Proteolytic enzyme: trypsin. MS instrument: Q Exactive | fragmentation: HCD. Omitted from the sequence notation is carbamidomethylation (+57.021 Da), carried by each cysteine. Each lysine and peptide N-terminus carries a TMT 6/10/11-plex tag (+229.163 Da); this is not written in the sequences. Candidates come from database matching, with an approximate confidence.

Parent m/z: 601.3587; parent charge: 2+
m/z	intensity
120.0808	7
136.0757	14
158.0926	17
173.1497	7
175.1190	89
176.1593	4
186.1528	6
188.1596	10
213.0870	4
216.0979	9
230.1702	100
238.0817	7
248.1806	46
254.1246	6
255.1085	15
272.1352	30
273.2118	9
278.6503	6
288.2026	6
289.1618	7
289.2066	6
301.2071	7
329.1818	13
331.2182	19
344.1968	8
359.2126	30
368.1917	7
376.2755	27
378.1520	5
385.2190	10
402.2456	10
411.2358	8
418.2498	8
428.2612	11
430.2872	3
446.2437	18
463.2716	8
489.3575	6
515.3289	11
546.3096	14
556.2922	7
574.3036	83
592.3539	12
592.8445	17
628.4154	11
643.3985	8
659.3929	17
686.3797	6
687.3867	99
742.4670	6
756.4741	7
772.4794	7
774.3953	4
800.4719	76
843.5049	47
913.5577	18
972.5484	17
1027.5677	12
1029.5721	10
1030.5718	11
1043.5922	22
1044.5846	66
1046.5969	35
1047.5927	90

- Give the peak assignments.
  230.1702 (tag ion) | 687.3867 (b4+) | 175.1190 (y1+) | 574.3036 (b3+) | 800.4719 (b5+) | 843.5049 (y7+) | 272.1352 (y2-NH3+) | 359.2126 (b1+) | 331.2182 (a1+) | 913.5577 (b6+) | 446.2437 (b2+) | 659.3929 (a4+) | 592.8445 (prec-NH3++) | 158.0926 (y1-NH3+) | 546.3096 (a3+) | 329.1818 (internal SQL) | 592.3539 (prec-H2O++) | 515.3289 (y4+) | 628.4154 (y5+) | 385.2190 (y3-NH3+) | 402.2456 (y3+) | 216.0979 (internal SQ) | 418.2498 (a2+) | 289.1618 (y2+) | 772.4794 (a5+) | 756.4741 (y6+) | 556.2922 (b3-H2O+)

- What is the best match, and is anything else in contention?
  ESQLLLNR 99%

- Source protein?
  Laminin subunit alpha-3 (LAMA3, Q16787), residues 1998 to 2005.

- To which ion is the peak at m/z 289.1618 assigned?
  At m/z 289.1618 the ion is y2+, which denotes the last 2 residues (NR), charge 1+.

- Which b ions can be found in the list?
  b1, b2, b3, b4, b5 and b6.

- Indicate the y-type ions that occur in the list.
  y1, y2, y3, y4, y5, y6 and y7.